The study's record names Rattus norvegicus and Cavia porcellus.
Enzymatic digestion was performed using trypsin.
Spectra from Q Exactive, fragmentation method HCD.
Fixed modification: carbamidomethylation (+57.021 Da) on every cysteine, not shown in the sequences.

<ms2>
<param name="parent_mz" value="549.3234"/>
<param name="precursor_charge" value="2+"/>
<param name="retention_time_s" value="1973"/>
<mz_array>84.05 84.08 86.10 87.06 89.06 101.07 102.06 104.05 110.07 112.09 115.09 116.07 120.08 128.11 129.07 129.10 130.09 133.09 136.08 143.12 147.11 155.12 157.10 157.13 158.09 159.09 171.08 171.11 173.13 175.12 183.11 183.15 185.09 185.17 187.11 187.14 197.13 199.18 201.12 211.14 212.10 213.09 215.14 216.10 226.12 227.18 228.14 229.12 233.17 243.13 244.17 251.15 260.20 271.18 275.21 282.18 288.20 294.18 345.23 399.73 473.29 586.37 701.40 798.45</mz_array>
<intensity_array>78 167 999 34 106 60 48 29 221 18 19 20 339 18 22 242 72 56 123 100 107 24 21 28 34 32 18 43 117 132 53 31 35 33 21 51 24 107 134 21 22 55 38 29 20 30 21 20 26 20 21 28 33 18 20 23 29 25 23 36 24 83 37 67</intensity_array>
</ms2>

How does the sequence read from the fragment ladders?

Precursor m/z = 549.3234, charge = 2+, neutral mass = 1096.632 Da.

y series, C-terminal residue first, counted from water plus a proton (19.018):
y1 175.12: +156.10 = R
y2 288.20: +113.08 = L/I
y3 345.23: +57.03 = G
y4 473.29: +128.06 = Q
y5 586.37: +113.08 = L/I
y6 701.40: +115.03 = D
y7 798.45: +97.05 = P
Remainder from the last y ion to MH+: 299.19 = an unresolved gap

That gives (299.19 Da)PDLQGLR; these steps do not settle the rest. L is written for L/I.

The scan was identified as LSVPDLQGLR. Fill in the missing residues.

299.19 Da is LSV, whose residues add up to 299.185.
Total: 1096.624 Da calculated, 1096.632 Da from the precursor.

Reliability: 99%
Peak annotations:
175.12 y1
288.20 y2
345.23 y3
473.29 y4
586.37 y5
701.40 y6
798.45 y7
399.73 y7(2+)
201.12 b2
158.09 y1-17
271.18 y2-17
183.11 b2-18
282.18 b3-18
173.13 a2
84.05 immonium Q-17
86.10 immonium L/I
101.07 immonium Q
112.09 immonium R-17